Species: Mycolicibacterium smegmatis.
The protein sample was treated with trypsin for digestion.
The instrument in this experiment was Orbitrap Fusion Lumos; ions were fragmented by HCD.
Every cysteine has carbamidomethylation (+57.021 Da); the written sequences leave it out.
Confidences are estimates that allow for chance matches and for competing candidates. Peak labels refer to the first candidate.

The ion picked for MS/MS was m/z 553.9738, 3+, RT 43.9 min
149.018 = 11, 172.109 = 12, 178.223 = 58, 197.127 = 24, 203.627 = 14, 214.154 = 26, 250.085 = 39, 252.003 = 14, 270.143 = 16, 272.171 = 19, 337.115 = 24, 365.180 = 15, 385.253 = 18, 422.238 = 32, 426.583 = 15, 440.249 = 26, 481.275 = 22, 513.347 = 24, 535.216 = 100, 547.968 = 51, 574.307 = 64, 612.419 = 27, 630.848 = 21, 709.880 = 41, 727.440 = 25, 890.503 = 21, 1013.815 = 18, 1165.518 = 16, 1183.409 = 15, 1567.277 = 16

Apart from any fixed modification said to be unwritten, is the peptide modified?
No modifications to list.

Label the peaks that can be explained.
574.307 y10(2+) | 547.968 p-H2O(3+) | 709.880 y13(2+) | 612.419 y5 | 214.154 a2 | 727.440 y6 | 513.347 y4 | 481.275 y8(2+) | 630.848 y11(2+) | 890.503 y7 | 272.171 y2 | 385.253 y3

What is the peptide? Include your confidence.
QLSALADAYDVKLPR
Confidence: almost certain